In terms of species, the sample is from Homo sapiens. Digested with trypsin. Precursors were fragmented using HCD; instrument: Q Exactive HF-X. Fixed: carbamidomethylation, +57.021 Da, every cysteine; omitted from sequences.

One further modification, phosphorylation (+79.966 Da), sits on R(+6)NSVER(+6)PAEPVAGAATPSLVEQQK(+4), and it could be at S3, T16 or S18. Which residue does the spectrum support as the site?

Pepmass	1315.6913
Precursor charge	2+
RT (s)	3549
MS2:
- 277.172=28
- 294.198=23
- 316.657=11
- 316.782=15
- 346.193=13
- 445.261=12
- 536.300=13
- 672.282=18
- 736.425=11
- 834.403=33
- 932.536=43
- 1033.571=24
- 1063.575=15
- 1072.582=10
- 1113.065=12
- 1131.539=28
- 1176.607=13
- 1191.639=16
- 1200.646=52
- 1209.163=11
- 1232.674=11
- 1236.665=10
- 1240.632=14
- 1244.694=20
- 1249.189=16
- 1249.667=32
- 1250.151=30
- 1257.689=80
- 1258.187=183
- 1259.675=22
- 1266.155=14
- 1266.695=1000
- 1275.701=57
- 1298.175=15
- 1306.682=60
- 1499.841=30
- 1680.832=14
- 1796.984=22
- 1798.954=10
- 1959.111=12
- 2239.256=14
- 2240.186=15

Modification at S3 explains b6 at 834.403, b9 at 1131.539 and y18 at 1796.984; modification at T16 does not. Looking at b6 at 834.403, y8 at 932.536 and b9 at 1131.539, the match is with S3, not with S18. It sits on S3: R(+6)NS(ph)VER(+6)PAEPVAGAATPSLVEQQK(+4).

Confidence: 99%
Peak labels:
277.172	b2
346.193	b3-H3PO4
445.261	b4-H3PO4
536.300	y4
672.282	b5
736.425	b6-H3PO4
834.403	b6
932.536	y8
1033.571	y9
1063.575	b21-H3PO4²⁺
1131.539	b9
1176.607	b22²⁺
1191.639	b23-H3PO4²⁺
1232.674	y12
1240.632	b23²⁺
1266.695	precursor-H3PO4²⁺
1306.682	precursor-H2O²⁺
1499.841	y15
1680.832	b16-H2O
1796.984	y18
1959.111	y19